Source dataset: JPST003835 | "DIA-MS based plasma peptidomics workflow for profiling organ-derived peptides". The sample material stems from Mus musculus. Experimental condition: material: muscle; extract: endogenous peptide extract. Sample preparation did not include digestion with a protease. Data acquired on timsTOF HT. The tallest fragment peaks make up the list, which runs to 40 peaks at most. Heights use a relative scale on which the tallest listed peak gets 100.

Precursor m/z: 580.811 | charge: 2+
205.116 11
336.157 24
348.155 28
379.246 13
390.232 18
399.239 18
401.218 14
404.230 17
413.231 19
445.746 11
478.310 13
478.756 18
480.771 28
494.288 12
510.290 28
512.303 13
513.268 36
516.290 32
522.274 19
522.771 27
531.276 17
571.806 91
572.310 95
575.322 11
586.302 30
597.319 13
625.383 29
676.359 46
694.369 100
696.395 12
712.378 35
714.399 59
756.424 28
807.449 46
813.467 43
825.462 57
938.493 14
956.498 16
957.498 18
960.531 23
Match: EAFVKHIMSV, probability 0.99
Formula: C53H85N13O14S
Theoretical neutral mass: 1159.6060 Da
Explained intensity: 77%
Bonds covered: 9 of 9
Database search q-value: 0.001
From protein: Myosin light chain 1/3, skeletal muscle isoform (Myl1, P05977)
Location: 179-188
Species: Mus musculus
Neutral mass: 1159.607 Da
Order not shown by the fragments: none
Assigned peaks: y2 205.116 | y3 336.157 | b3 348.155 | int(KHI) 379.246 | b7-18^2 404.230 | b7^2 413.231 | int(VKHI) 478.310 | b8^2 478.756 | y8^2 480.771 | b9-18^2 513.268 | y9^2 516.290 | b9^2 522.274 | prec-18^2 571.806 | prec-18^2+i 572.310 | b5 575.322 | y5 586.302 | b6-18 694.369 | y6-18 696.395 | b6 712.378 | y6 714.399 | b7-18 807.449 | y7 813.467 | b7 825.462 | b8-18 938.493 | b8 956.498 | b8+i 957.498 | y8 960.531